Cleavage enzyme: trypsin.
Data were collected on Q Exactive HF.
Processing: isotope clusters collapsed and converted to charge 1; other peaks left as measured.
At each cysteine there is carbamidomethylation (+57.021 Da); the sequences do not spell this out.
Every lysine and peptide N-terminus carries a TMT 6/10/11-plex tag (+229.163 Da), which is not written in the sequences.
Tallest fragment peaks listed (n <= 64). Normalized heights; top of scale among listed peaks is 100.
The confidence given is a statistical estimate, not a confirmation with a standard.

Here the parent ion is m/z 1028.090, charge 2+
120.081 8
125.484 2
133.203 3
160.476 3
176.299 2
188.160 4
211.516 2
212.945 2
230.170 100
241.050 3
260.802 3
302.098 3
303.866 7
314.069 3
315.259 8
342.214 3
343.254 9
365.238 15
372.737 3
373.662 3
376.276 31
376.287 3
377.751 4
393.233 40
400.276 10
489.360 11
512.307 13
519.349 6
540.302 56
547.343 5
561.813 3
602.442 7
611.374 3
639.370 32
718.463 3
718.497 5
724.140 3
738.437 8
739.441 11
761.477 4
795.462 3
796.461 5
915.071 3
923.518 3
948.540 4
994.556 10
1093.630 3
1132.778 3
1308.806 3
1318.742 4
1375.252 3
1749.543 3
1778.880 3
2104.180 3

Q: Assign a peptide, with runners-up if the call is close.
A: {"YFVVGAGAIGCELLK": "very high, 99%"}

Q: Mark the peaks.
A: 120.081 (F immonium), 230.170 (whole tag), 365.238 (a1), 376.276 (y1), 393.233 (b1), 489.360 (y2), 512.307 (a2), 540.302 (b2), 602.442 (y3), 611.374 (a3), 639.370 (b3), 738.437 (b4), 795.462 (b5), 923.518 (b7), 948.540 (y6), 994.556 (b8)

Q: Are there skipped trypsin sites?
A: None were missed.

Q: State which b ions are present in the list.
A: b1, b2, b3, b4, b5, b7 and b8.

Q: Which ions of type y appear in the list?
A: y1, y2, y3 and y6.